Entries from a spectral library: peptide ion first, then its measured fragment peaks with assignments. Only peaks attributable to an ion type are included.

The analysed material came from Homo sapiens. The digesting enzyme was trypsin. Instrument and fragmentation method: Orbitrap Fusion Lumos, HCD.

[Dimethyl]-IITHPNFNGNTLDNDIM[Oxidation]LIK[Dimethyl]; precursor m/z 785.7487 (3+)
  114.1279		100 "a1"
  1005.5346		26 "y8"
  941.5346		18 "y8-64"
  610.8123		11 "b11-17^2"
  110.0715		11 "immonium H"
  261.1255		11 "IM[Oxidation] internal"
  610.3164		11 "b11-18^2"
  493.3186		10 "b4"
  175.1448		10 "y1"
  1118.6115		9 "y9"
  890.4999		9 "y7"
  826.5029		8 "y7-64"
  212.1044		8 "PN internal"
  619.3218		6 "b11^2"
  568.8002		6 "b10^2"
  120.0803		6 "immonium F"
  1219.6473		6 "y10"
  401.3126		5 "y3"
  661.4379		5 "y5"
  548.3482		5 "y4"
  1107.5532		5 "y19^2"
  288.2287		5 "y2"
  484.3546		4 "y4-64"
  356.2563		4 "b3"
  704.4213		4 "b6"
  923.4655		4 "y16-17^2"
  352.1996		4 "ITH internal"
  352.7126		4 "b6^2"
Assignment confidence: fairly high

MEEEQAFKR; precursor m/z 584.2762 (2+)
  907.4631		100 "y7"
  261.0905		66 "b2"
  233.0950		65 "a2"
  649.3774		55 "y5"
  778.4201		48 "y6"
  104.0525		47 "immonium M"
  175.1181		46 "y1"
  521.3232		44 "y4"
  1036.5135		40 "y8"
  445.2298		25 "y7-18^2"
  102.0541		13 "immonium E"
Assignment confidence: high